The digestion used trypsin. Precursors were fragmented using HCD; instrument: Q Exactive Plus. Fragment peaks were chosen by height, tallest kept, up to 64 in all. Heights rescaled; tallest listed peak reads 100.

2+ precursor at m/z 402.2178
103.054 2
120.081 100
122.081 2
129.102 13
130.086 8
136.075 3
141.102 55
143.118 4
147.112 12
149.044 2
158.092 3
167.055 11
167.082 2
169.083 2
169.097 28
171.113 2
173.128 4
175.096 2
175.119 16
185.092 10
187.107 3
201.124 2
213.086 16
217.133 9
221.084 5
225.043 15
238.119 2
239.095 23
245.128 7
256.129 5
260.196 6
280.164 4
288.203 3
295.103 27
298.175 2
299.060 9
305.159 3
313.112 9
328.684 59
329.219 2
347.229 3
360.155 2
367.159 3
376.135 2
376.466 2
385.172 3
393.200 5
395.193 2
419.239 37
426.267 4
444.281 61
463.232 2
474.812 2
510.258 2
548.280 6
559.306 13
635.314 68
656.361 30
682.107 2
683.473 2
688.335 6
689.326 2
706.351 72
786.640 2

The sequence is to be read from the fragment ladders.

The precursor ion (m/z 402.2178, charge 2+) has a neutral mass of 802.421 Da.

Take water plus a proton (19.018) as the start and read the y series from the C-terminus:
y1 147.112: +128.094 = K
y2 260.196: +113.084 = L/I
y3 347.229: +87.033 = S
y4 444.281: +97.052 = P
y5 559.306: +115.025 = D
y6 656.361: +97.055 = P
How far from the last y ion to MH+? 147.07 = F

From the N-terminus, the b series, with one proton (1.007) as its origin:
b2 245.128: +244.121 = a gap consistent with F + P, or L/I + M
b3 360.155: +115.027 = D

Calculated mass 802.423 Da; matched peptide FPDPSLK. Telling L from I takes more than these masses.

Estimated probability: 0.99
Marked peaks:
* 120.081 = immonium F
* 444.281 = y4
* 328.684 = y6^2+
* 656.361 = y6
* 129.102 = y1-18
* 559.306 = y5
* 147.112 = y1
* 217.133 = a2
* 130.086 = y1-17
* 245.128 = b2
* 260.196 = y2
* 426.267 = y4-18
* 280.164 = internal PSL-18
* 347.229 = y3
* 360.155 = b3
* 298.175 = internal PSL
* 510.258 = internal PDPSL
* 329.219 = y3-18